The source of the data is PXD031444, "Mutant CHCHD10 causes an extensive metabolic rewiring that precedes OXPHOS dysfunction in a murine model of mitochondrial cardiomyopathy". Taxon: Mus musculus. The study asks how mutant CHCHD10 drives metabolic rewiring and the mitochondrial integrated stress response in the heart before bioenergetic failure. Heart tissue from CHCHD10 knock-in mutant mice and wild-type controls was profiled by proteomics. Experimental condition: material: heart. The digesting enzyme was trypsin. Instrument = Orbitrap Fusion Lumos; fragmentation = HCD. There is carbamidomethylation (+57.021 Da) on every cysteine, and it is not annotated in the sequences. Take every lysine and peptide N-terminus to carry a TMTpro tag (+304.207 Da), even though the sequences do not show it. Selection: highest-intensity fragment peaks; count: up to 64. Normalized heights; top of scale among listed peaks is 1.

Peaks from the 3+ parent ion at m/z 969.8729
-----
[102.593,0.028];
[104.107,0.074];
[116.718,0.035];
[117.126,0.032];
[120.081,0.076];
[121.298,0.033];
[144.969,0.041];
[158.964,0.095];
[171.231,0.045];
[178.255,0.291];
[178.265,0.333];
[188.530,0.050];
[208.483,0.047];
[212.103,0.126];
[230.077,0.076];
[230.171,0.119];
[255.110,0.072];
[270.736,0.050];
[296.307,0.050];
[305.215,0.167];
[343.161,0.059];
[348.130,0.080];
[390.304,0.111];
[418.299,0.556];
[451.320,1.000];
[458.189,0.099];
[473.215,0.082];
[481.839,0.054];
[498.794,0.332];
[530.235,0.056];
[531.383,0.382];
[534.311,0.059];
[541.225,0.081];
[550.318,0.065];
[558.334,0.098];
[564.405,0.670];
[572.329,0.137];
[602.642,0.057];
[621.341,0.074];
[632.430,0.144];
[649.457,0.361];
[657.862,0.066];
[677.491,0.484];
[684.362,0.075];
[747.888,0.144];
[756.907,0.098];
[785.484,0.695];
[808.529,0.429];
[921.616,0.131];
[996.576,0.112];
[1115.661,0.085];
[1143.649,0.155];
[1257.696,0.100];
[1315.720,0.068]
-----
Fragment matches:
  451.320 y1 +K
  564.405 y2 +I
  677.491 y3 +L
  808.529 y4 +M
  921.616 y5 +I
  418.299 b1 +I
  531.383 b2 +I
  632.430 b3 +T
  785.484 b4 +H(ox)
  996.576 b6 +PN
  498.794 b6^2+
  1143.649 b7 +F
  572.329 b7^2+
  1257.696 b8 +N
  657.862 b9^2+ +G
  390.304 a1
  1115.661 a7
  212.103 internal-PN
  230.077 internal-DN
  255.110 internal-TH(ox)
  343.161 internal-LDN
  458.189 internal-LDND
  473.215 internal-PNFN
  530.235 internal-PNFNG
  120.081 immonium F
  305.215 intact tag
Hits:
1) IITH(ox)PNFNGNTLDNDIMLIK (prob. 0.90)
Error: +5.1 ppm; Matched intensity: 71%; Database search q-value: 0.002; Source protein: Trypsin (P00761); Measured neutral mass: 2906.597 Da